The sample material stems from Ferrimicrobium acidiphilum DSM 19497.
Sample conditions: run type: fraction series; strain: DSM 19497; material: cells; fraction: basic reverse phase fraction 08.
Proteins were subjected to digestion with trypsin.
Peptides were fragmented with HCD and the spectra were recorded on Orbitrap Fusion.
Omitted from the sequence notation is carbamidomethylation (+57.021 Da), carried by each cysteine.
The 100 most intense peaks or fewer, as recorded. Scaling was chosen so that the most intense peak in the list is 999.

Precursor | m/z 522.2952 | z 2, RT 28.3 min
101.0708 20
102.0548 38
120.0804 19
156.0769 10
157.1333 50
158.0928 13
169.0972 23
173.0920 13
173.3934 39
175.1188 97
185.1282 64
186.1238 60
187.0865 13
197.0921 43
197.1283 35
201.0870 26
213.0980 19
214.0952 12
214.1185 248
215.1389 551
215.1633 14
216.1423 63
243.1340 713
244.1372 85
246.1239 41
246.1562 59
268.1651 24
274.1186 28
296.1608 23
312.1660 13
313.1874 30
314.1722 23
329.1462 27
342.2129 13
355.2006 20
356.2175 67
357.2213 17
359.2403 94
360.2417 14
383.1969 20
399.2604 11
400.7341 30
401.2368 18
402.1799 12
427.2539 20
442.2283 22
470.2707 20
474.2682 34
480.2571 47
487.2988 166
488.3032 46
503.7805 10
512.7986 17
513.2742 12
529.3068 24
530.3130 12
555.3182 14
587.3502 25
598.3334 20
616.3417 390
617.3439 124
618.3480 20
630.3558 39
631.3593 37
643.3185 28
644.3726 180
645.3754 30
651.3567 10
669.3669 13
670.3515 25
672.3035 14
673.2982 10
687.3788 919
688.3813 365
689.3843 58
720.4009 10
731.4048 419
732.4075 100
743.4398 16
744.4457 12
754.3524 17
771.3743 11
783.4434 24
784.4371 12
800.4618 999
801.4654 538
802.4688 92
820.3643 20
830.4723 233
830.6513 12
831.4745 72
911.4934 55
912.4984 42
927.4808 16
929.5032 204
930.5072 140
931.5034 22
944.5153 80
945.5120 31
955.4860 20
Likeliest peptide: VNVSGLDAIR
Match probability: 0.99
Alternative assignments: none in contention
Mods: none | Calculated mass: 1042.5771 Da | Mass error: -1.2 ppm | Explained intensity: 21% | Bond coverage: 8 of 9 | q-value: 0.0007 | Protein match: HTH-type transcriptional regulator BetI (betI2, A0A0D8FQ59) | Residues: 9-18 | Species: Ferrimicrobium acidiphilum | Measured neutral mass: 1042.576 Da | Stretches of unproven order: A8-I9
Peak identities: 175.1188 [y1]; 359.2403 [y3]; 474.2682 [y4]; 587.3502 [y5]; 644.3726 [y6]; 731.4048 [y7]; 830.4723 [y8]; 944.5153 [y9]; 214.1185 [b2]; 313.1874 [b3]; 158.0928 [y1-NH3]; 342.2129 [y3-NH3]; 927.4808 [y9-NH3]; 197.0921 [b2-NH3]; 296.1608 [b3-NH3]; 383.1969 [b4-NH3]; 186.1238 [a2]; 360.2417 [y3 13C]; 645.3754 [y6 13C]; 732.4075 [y7 13C]; 831.4745 [y8 13C]; 945.5120 [y9 13C]
Looks chimeric with: LEIAEQLAR (2+), giving 243.1340 [b2]; 246.1562 [y2]; 356.2175 [b3]; 427.2539 [b4]; 487.2988 [y4]; 616.3417 [y5]; 687.3788 [y6]; 800.4618 [y7]; 929.5032 [y8]